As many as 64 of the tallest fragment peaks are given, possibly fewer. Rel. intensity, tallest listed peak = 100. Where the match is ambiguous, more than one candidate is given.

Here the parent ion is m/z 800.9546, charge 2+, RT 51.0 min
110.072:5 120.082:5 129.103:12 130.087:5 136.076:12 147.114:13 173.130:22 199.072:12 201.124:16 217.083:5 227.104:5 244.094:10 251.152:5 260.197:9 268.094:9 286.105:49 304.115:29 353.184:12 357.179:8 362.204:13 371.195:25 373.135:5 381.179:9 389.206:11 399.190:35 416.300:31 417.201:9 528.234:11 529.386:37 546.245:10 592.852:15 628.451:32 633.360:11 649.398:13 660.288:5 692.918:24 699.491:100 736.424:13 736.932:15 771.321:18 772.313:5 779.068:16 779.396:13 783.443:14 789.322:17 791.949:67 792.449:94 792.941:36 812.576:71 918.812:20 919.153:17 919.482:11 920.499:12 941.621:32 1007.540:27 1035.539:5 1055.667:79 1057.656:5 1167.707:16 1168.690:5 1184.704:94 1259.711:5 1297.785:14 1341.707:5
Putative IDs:
* ESSIENEIAVLRKI (0.99)
Elemental formula: C69H121N19O24; Share of listed intensity explained: 75%; Backbone bonds with an ion: 12 of 13; Protein match: Calcium/calmodulin-dependent protein kinase type 1D (CAMK1D, Q8IU85); Protein's organism: Homo sapiens; Measured neutral mass: 1599.895 Da
Fragment assignments: 699.49 (y6), 1184.70 (y10), 792.45 (precursor-NH3++), 1055.67 (y9), 812.58 (y7), 791.95 (precursor-H2O++), 286.11 (b3-H2O), 529.39 (y4), 399.19 (b4-H2O), 628.45 (y5), 941.62 (y8), 416.30 (y3), 304.12 (b3), 692.92 (y12++), 173.13 (int SI-CO), 771.32 (b7-H2O), 789.32 (b7), 201.12 (int SI), 592.85 (y10++), 736.93 (y13++ 13C), 1297.79 (y11), 649.40 (y11++), 736.42 (y13++), 199.07 (b2-H2O), 528.23 (b5-H2O), 389.21 (a4), 546.25 (b5), 244.09 (int EN), 417.20 (b4), 260.20 (y2), 357.18 (int IEN), 373.14 (int ENE), 217.08 (b2), 772.31 (b7-NH3), 660.29 (b6), 1341.71 (b12)

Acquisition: The material is from Homo sapiens. Fragmentation was done with HCD.